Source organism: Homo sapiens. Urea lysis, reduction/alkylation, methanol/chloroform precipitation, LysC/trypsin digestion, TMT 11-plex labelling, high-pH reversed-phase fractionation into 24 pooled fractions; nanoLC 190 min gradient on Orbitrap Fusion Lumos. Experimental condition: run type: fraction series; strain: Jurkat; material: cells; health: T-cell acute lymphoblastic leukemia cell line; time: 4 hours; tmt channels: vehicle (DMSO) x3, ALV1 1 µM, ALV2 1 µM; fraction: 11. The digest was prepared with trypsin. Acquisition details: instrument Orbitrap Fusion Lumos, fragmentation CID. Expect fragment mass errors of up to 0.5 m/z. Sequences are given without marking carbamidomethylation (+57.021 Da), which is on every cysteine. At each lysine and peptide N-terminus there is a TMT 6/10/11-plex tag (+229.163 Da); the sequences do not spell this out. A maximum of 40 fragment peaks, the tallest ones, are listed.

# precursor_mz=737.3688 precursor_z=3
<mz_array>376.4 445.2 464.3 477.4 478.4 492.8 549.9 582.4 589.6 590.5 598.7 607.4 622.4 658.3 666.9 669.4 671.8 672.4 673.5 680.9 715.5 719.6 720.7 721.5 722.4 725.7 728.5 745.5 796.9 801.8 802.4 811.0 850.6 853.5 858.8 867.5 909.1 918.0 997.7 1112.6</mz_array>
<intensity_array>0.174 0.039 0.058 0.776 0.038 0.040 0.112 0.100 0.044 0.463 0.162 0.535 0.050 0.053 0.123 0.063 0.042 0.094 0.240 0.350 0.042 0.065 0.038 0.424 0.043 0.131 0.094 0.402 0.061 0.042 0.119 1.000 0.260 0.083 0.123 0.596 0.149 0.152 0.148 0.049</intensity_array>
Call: SQHSSGNGNDFEMITK (confidence 99%)
Theoretical neutral mass: 2209.0839 Da | Precursor mass error: +0.3 ppm | Matched intensity: 79% | Cleavages seen: 12 of 15 | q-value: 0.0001 | Source protein: Translocation protein SEC62 (SEC62, Q99442) | Taxon: Homo sapiens | Residues whose order the peaks leave open: S1-Q2, S5-N7
Interpreted peaks: 376.4 y1 +K, 477.4 y2 +T, 590.5 y3 +I, 721.5 y4 +M, 850.6 y5 +E, 997.7 y6 +F, 1112.6 y7 +D, 445.2 b2 +SQ, 582.4 b3 +H, 669.4 b4 +S, 464.3 b7(2+) +SGN, 492.8 b8(2+) +G, 549.9 b9(2+) +N, 607.4 b10(2+) +D, 680.9 b11(2+) +F, 745.5 b12(2+) +E, 811.0 b13(2+) +M, 867.5 b14(2+) +I, 918.0 b15(2+) +T, 909.1 b15-H2O(2+), 478.4 y2 isotope, 722.4 y4 isotope